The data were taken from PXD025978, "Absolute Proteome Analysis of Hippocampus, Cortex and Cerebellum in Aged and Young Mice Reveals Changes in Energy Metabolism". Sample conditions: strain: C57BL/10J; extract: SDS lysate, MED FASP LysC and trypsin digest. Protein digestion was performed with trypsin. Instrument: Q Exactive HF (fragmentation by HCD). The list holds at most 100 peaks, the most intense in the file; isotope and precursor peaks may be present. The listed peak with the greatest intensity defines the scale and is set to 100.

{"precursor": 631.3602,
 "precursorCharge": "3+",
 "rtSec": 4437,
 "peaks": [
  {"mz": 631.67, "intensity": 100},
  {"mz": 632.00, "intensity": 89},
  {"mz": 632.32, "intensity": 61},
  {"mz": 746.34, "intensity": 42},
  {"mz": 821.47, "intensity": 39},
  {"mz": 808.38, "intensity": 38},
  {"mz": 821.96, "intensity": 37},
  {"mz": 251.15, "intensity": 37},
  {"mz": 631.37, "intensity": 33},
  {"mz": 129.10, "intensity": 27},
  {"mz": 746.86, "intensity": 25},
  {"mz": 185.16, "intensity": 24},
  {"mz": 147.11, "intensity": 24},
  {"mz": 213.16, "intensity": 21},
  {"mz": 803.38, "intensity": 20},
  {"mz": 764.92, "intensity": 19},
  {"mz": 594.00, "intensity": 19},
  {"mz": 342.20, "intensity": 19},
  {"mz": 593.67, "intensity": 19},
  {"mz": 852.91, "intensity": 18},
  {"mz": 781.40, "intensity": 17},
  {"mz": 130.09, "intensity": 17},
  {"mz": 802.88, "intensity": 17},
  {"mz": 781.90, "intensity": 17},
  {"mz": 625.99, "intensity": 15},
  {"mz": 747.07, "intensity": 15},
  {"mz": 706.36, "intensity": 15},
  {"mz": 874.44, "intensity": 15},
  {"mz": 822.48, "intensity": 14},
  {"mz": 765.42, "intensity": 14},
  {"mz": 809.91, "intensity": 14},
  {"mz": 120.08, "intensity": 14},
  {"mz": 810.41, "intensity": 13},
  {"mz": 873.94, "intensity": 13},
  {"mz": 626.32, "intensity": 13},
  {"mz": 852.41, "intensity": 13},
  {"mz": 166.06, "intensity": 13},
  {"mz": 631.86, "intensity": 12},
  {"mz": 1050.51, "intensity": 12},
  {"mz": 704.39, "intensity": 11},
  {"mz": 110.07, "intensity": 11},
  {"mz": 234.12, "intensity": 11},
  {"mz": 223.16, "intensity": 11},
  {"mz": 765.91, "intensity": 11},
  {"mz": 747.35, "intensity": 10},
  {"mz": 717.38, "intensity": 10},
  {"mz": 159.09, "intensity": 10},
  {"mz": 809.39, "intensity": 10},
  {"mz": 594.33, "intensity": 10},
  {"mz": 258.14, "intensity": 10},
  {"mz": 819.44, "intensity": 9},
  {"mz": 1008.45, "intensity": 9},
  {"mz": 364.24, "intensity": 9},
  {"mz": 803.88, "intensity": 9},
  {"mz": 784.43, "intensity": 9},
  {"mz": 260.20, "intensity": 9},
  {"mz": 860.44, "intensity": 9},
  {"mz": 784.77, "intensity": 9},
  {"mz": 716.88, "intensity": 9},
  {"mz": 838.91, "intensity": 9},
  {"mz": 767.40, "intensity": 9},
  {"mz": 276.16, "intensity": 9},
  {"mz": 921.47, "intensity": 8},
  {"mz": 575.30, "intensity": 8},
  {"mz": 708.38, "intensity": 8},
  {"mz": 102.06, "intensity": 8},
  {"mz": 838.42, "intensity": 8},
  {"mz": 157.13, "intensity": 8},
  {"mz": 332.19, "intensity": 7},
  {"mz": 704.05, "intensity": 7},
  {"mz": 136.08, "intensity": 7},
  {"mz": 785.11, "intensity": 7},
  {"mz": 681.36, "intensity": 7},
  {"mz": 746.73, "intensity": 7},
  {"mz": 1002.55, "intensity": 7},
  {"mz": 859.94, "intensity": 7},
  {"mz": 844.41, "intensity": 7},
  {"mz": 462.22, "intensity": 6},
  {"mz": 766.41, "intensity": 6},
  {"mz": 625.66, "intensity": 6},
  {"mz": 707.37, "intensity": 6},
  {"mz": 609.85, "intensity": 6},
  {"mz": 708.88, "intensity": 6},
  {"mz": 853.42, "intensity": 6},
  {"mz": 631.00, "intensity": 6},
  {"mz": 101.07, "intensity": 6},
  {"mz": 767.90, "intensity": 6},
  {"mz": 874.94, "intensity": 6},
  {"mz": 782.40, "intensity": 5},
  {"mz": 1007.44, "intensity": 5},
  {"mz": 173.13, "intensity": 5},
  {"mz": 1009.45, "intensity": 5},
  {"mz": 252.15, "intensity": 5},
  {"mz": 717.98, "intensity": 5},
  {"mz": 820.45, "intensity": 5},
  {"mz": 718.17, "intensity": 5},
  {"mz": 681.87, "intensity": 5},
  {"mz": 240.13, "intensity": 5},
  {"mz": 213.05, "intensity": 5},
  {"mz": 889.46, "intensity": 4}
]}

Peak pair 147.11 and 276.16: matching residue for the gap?
The gap amounts to 129.05; the matching residue is glutamate (E) at residue mass 129.04.

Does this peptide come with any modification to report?
No, none to report.

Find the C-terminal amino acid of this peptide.
K = lysine.

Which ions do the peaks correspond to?
  147.11 y1
  276.16 y2
  462.22 y4
  575.30 y5
  708.38 y12^2
  764.92 y13^2
  821.47 y14^2
  593.67 y15^3
  251.15 b2
  364.24 b3
  609.85 b10^2
  129.10 y1-18
  130.09 y1-17
  258.14 y2-18
  223.16 a2
  342.20 int EVL
  101.07 immonium Q
  102.06 immonium E
  110.07 immonium H
  252.15 b2 isotope
  594.00 y15^3 isotope
  594.33 y15^3 2nd isotope
  708.88 y12^2 isotope
  765.42 y13^2 isotope
  821.96 y14^2 isotope

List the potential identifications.
LHLITRNLQEVLGEEK
Est. probability: 99%